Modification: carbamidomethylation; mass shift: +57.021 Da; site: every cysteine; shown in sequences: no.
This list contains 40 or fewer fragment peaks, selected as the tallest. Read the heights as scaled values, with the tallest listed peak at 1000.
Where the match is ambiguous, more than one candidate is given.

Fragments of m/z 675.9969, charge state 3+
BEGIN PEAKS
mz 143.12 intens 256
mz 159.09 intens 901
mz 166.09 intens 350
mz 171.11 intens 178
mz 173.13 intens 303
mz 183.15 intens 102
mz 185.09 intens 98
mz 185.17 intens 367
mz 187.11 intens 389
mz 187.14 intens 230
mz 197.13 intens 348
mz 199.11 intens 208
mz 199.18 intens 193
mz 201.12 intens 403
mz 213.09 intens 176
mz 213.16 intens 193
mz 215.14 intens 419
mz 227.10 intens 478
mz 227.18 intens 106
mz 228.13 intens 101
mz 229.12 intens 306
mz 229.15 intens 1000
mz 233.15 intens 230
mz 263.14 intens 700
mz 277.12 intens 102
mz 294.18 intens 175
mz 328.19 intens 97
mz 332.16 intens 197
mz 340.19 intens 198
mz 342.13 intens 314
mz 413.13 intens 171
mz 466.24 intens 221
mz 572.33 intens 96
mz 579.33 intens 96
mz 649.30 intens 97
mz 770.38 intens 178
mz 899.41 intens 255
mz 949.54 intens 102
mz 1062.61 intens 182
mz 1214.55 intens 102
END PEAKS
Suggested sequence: VLDLSGQVWEEAFEEFK [0.90]
Precursor error: -2.1 ppm; Matched intensity: 21%; Bond coverage: 6 of 16; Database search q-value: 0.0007; Protein match: Myomesin 1A (skelemin) (myom1a, A0A8M1NUG4); Organism: Danio rerio
Annotation: 294.18 -> y2, 770.38 -> y6, 899.41 -> y7, 1214.55 -> y9, 213.16 -> b2, 328.19 -> b3, 185.17 -> a2, 159.09 -> Imm-W

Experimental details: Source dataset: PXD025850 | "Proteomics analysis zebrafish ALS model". Species of origin: Danio rerio. Experimental condition: material: whole larvae; time: 6 days post fertilization. The enzyme used for digestion was trypsin. Measurements were performed with Q Exactive as the instrument.